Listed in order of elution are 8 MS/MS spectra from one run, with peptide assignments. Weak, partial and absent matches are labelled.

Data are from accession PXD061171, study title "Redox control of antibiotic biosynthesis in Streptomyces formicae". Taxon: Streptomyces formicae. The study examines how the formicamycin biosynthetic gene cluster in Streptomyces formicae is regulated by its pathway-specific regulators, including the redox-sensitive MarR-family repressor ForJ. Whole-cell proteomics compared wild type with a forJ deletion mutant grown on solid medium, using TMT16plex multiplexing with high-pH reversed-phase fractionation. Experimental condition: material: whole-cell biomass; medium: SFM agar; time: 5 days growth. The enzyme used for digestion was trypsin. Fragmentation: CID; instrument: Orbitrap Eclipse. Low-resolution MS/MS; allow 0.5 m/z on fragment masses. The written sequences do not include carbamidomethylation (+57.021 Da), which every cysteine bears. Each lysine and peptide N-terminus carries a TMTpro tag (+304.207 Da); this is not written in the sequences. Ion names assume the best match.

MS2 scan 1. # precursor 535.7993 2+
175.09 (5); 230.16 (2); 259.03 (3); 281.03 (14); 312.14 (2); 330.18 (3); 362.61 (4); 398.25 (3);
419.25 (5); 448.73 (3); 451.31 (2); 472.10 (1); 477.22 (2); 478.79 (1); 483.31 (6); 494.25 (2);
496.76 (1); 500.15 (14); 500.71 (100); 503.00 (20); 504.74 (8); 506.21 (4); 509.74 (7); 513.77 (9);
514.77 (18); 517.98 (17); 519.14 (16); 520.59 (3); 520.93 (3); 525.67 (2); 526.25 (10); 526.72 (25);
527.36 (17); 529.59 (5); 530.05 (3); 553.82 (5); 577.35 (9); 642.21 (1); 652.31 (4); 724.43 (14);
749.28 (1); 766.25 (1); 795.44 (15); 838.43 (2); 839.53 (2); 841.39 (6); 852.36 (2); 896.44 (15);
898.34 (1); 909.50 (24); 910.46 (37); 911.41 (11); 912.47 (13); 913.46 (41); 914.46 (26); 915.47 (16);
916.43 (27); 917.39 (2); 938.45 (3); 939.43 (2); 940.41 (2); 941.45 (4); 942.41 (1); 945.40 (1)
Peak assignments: 175.09 -> y1, 259.03 -> y2-17, 330.18 -> y3-17, 419.25 -> b1, 506.21 -> b2, 526.72 -> parent-18^2+, 577.35 -> b3, 652.31 -> y6, 724.43 -> b4, 795.44 -> b5, 896.44 -> b6
Ranked matches:
- NSAFATR [90%]
Matched intensity: 16%

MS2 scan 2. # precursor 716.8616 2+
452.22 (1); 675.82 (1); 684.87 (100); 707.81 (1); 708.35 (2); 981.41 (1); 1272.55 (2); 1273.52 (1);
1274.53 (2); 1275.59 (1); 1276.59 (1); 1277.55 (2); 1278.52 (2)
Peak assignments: 452.22 -> b1
Ranked matches:
- FNAAM(ox)SQSTR [60%]

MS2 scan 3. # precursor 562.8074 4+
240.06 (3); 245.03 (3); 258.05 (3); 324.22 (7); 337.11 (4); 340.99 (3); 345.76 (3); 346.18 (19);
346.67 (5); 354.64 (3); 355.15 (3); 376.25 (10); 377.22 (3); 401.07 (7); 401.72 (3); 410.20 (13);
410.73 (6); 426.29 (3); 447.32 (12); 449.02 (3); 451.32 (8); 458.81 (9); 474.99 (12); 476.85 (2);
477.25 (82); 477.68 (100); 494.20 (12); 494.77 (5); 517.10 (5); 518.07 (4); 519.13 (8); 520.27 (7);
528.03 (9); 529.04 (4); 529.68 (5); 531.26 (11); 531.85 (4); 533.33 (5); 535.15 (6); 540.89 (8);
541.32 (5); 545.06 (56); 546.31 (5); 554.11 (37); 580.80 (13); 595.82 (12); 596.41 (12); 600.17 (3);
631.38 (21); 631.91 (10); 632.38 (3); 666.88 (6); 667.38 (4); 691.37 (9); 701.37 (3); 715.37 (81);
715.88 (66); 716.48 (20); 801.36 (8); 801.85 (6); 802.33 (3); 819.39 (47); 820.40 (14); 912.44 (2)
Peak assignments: 346.18 -> b4^2+, 376.25 -> b1, 377.22 -> b1 13C, 410.20 -> b5^2+, 447.32 -> b2, 451.32 -> y1, 458.81 -> b6^2+, 477.68 -> y10^3+, 494.20 -> b7^2+, 531.26 -> y6^2+, 533.33 -> y2-17, 595.82 -> y7^2+, 631.38 -> y8^2+, 666.88 -> y9^2+, 691.37 -> b4, 715.37 -> y10^2+, 819.39 -> b5, 820.40 -> b5 13C
Ranked matches:
- AADEQPAAEEREPVK [99%]
Matched intensity: 45%

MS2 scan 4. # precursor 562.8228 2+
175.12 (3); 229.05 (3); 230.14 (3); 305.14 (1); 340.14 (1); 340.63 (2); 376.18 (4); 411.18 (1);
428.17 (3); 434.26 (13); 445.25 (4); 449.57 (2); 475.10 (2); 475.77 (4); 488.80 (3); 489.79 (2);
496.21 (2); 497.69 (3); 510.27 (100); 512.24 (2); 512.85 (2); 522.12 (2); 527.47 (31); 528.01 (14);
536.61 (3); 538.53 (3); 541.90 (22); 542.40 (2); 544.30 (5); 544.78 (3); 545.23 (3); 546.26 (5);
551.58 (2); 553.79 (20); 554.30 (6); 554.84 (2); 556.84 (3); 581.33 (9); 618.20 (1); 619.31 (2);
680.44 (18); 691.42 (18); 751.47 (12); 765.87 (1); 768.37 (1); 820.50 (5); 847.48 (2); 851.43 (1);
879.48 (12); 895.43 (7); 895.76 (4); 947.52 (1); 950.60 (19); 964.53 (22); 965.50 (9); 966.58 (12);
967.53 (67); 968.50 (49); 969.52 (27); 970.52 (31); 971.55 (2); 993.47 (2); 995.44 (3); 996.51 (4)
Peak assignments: 175.12 -> y1, 229.05 -> y2-17, 428.17 -> y4-17, 434.26 -> b1, 445.25 -> y4, 544.30 -> y5, 553.79 -> parent-18^2+, 581.33 -> b2, 680.44 -> b3, 691.42 -> y6, 751.47 -> b4, 879.48 -> b5, 950.60 -> b6
Ranked matches:
- EFVAQAR [99%]
Matched intensity: 22%

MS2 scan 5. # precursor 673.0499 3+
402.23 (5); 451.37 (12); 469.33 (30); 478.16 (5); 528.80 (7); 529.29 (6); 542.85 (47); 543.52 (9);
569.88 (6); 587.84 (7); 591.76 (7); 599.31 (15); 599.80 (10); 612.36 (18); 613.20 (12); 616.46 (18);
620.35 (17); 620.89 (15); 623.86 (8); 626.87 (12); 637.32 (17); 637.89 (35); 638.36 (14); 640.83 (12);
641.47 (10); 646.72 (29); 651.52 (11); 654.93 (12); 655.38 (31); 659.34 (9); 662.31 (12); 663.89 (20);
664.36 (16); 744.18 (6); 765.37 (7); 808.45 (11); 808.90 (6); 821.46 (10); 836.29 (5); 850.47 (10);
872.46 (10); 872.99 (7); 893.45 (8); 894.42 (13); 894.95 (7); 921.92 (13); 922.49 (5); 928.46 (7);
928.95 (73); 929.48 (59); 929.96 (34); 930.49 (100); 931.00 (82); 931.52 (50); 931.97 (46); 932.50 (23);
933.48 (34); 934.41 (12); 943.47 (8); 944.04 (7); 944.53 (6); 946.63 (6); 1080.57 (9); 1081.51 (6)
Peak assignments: 402.23 -> y3, 469.33 -> b3^2+, 542.85 -> b4^2+, 626.87 -> b6^2+, 662.31 -> b7^2+, 744.18 -> b8^2+, 765.37 -> y6, 808.45 -> b2 or b9^2+, 821.46 -> y11^2+, 836.29 -> y7, 872.46 -> b10^2+, 921.92 -> b11^2+, 933.48 -> y8, 934.41 -> y8 13C, 1080.57 -> y9, 1081.51 -> y9 13C
Ranked matches:
- AKEFPAAYEQVR [90%]
Matched intensity: 20%

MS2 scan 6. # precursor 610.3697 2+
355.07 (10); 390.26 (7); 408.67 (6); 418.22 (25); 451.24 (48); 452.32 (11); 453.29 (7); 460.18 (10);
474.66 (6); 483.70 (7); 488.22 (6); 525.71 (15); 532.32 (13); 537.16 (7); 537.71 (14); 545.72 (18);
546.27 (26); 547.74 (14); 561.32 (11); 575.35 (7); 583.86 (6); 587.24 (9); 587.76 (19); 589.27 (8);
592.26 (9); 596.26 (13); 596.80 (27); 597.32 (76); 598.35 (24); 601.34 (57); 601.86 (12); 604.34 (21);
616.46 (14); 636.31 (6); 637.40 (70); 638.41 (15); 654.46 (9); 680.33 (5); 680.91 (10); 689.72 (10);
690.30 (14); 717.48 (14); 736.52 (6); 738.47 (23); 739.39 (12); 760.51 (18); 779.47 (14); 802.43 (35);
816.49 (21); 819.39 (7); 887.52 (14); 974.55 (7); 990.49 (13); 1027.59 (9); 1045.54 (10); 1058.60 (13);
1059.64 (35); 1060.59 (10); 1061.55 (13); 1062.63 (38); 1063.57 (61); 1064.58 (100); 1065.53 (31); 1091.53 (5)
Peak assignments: 390.26 -> a1, 418.22 -> b1, 601.34 -> parent-18^2+, 604.34 -> b3, 616.46 -> y6, 717.48 -> b4, 802.43 -> y8, 816.49 -> b5, 887.52 -> b6, 974.55 -> b7, 1027.59 -> b8-18, 1045.54 -> b8
Ranked matches:
- LGEIVASAR [99%]
Matched intensity: 19%

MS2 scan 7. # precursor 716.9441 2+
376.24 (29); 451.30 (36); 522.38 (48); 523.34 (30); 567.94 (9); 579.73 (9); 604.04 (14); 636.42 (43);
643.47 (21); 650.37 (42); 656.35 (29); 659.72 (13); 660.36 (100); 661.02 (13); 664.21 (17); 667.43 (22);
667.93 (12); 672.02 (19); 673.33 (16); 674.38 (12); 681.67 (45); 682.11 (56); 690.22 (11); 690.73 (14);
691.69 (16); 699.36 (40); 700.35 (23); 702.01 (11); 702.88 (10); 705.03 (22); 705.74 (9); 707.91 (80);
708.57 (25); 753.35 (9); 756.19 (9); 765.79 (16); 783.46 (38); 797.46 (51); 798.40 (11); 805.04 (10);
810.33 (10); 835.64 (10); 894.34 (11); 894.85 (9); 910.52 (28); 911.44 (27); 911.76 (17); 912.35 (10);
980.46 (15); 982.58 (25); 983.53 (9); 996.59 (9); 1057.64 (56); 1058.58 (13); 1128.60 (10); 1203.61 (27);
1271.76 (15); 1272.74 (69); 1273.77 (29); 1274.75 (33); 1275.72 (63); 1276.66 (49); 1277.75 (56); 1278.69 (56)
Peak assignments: 376.24 -> b1, 451.30 -> y1, 522.38 -> y2, 636.42 -> b3, 650.37 -> y3, 707.91 -> parent-18^2+, 783.46 -> b4, 797.46 -> y4, 798.40 -> y4 13C, 910.52 -> y5, 982.58 -> b6, 983.53 -> b6 13C, 1057.64 -> y6, 1058.58 -> y6 13C
Ranked matches:
- AFLFQAK [99%]
Matched intensity: 30%

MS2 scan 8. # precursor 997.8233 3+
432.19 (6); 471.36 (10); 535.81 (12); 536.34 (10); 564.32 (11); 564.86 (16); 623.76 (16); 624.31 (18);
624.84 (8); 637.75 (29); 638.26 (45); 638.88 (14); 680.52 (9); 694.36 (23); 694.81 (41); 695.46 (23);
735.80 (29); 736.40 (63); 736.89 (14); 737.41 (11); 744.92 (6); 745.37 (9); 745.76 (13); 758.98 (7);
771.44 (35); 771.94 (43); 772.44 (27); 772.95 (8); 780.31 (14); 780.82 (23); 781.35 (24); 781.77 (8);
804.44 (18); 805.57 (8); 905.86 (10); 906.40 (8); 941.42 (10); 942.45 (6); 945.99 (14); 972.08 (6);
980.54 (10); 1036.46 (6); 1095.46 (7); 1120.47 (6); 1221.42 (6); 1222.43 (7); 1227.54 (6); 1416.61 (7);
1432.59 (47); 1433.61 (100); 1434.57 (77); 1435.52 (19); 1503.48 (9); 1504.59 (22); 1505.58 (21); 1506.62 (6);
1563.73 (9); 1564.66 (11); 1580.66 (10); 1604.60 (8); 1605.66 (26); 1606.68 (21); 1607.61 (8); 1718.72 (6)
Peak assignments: 471.36 -> b6^2+, 535.81 -> b7^2+, 564.32 -> b8^2+, 638.26 -> b9^2+, 694.81 -> b10^2+, 735.80 -> b11-18^2+, 745.37 -> b11^2+, 771.44 -> b12-18^2+, 780.82 -> b12^2+, 804.44 -> b5, 805.57 -> b5 13C, 941.42 -> b6, 942.45 -> b6 13C, 1432.59 -> y11, 1503.48 -> y12, 1604.60 -> y13
Ranked matches:
- SIGLEHEGFLTAPDTWYTEAMYR [90%]
Matched intensity: 28%